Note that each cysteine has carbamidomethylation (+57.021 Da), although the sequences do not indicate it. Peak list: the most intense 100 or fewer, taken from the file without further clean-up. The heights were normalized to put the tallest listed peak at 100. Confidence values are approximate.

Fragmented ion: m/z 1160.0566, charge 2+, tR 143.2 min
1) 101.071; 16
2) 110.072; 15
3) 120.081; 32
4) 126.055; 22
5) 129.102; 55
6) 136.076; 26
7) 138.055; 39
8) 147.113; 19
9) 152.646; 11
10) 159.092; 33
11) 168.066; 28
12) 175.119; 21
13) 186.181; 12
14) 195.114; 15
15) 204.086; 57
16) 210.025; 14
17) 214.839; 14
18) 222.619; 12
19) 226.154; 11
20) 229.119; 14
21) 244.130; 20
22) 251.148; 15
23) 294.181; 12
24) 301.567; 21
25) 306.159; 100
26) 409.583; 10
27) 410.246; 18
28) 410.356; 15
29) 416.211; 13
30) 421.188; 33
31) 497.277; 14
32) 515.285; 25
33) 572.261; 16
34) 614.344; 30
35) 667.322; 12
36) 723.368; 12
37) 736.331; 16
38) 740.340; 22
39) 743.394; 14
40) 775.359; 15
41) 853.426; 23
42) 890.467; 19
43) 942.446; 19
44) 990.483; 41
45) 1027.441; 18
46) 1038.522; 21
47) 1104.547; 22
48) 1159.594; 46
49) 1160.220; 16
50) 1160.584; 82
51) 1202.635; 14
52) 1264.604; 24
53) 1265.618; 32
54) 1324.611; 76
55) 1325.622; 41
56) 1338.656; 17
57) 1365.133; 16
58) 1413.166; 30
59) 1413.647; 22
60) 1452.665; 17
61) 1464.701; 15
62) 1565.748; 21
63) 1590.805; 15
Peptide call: LGSEGYFIQPTVFSGVTDN[Deamidated]MR
Estimated probability: 85%
Modified residues: deamidation on N19 | Elemental formula: C103H155N25O34S | Precursor error: +4.2 ppm | Explained intensity: 28% | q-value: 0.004 | From protein: Aldehyde dehydrogenase (DPMN_143499, A0A9D4GH85) | Location: 370-390 | Neutral mass: 2318.099 Da | Order not fixed by the main ion series: L1-F7, P10-V12, F13-G15, V16-D18
Assigned peaks: 101.071 (Imm-Q) | 120.081 (Imm-F) | 136.076 (Imm-Y) | 175.119 (y1) | 244.130 (internal SGV) | 306.159 (y2) | 421.188 (y3) | 736.331 (y6) | 1027.441 (y9) | 1324.611 (y12) | 1325.622 (y12 isotope) | 1452.665 (y13) | 1565.748 (y14)

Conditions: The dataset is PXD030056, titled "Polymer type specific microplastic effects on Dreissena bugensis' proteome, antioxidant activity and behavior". Source species: Dreissena rostriformis bugensis. Proteolysis: trypsin. What were the spectra measured on? Q Exactive HF-X.